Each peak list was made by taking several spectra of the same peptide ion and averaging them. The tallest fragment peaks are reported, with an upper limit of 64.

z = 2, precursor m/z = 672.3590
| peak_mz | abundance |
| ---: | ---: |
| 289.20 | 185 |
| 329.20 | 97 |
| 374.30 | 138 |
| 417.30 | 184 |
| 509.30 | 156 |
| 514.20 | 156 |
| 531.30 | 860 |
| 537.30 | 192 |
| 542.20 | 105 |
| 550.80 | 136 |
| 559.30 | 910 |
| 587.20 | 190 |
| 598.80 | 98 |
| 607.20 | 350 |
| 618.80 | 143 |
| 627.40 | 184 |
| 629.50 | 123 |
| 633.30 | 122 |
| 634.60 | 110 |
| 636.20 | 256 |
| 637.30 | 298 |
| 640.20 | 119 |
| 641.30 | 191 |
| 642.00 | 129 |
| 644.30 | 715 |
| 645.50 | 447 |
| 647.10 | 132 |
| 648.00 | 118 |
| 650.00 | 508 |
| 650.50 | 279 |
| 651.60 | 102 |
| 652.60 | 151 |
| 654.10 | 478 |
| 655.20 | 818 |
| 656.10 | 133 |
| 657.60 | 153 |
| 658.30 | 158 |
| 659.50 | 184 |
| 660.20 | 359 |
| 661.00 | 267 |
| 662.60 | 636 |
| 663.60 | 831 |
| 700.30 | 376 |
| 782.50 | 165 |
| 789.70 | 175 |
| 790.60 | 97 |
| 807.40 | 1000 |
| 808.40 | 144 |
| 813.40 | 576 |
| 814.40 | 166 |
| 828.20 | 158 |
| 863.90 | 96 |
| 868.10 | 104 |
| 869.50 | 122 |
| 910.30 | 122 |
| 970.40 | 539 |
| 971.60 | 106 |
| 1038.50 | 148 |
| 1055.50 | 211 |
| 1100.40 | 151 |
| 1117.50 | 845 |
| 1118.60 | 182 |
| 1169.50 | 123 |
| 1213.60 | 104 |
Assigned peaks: y6 at 807.40, y8(2+) at 559.30, y4 at 531.30, y8 at 1117.50, parent-H2O(2+) at 663.60, y5 at 644.30, b6 at 813.40, y7 at 970.40, b5 at 700.30, b8 at 1055.50, b4 at 537.30, y2 at 289.20, y3 at 417.30, y8 isotope at 1118.60, b6 isotope at 814.40, a4 at 509.30, y4-NH3 at 514.20, b8-NH3 at 1038.50, y6 isotope at 808.40, b3 at 374.30, b9 at 1169.50, y7 isotope at 971.60, y9-NH3 at 1213.60
Proposed peptide: LIFYYINQNR
Confidence: near certain
Next best: -
PTMs: none
Formula: C64H94N16O16
Protein: Phosphoacetylglucosamine mutase 1 (SPAC13C5.05c, Q09687)
Residues: 273-282

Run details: The sample was obtained from Schizosaccharomyces pombe. Fragmentation | CID. Fragments were measured at unit resolution, so match them within 0.5 m/z.